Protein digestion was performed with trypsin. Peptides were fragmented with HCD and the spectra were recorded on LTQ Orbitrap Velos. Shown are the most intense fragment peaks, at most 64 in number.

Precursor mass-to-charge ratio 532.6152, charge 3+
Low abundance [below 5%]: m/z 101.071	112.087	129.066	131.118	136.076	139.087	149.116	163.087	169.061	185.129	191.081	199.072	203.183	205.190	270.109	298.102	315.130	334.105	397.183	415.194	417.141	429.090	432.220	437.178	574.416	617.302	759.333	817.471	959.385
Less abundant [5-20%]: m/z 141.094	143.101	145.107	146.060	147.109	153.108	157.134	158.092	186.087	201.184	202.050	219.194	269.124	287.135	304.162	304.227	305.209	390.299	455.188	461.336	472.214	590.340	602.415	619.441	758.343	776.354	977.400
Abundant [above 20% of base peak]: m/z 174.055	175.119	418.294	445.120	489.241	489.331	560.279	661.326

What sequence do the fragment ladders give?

The uncharged mass of the precursor at m/z 532.6152 (3+) is 1594.824 Da.

Beginning at water plus a proton (19.018), read the y ions from the C-terminus:
y1 175.119: +156.101 = R
y2 304.162: +129.043 = E
y3 432.220: +128.058 = Q
y4 489.241: +57.021 = G
y5 560.279: +71.038 = A
y6 661.326: +101.047 = T
y7 776.354: +115.028 = D
Final y -> MH+: 819.48 = a stretch of undetermined residues

b series read N-terminus first; origin at a proton (1.007):
b1 418.294: +417.287 = L/I with the terminal +304.21
b2 489.331: +71.037 = A
b3 602.415: +113.084 = L/I

b 602.415 plus y 776.354 differs from the neutral mass plus two protons by 218.07 = possibly A + M(+15.99), or M + S (order not shown)

These singly charged ions give only part of the sequence: [+304.2054]-LAL{218.07}DTAGQER. Read L as L or I.

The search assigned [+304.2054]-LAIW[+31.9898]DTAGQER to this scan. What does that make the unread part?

- W[+31.9898]: calculated 218.069, observed 218.07
Its calculated mass is 1594.826 Da, and the precursor gives 1594.824.

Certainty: fairly confident
Peak identities: 101.07 is imm(Q); 112.09 is imm(R-NH3); 129.07 is internal AG; 157.13 is internal AI-CO; 158.09 is y1-NH3; 175.12 is y1; 185.13 is internal AI; 186.09 is internal GQ; 287.14 is y2-NH3; 304.16 is y2; 305.21 is tag ion; 315.13 is internal GQE; 334.11 is internal W[+31.9898]D; 390.30 is a1; 415.19 is y3-NH3; 418.29 is b1; 432.22 is y3; 461.34 is a2; 472.21 is y4-NH3; 489.24 is y4; 489.33 is b2; 560.28 is y5; 602.42 is b3; 661.33 is y6; 758.34 is y7-H2O; 759.33 is y7-NH3; 776.35 is y7; 977.40 is y8-NH3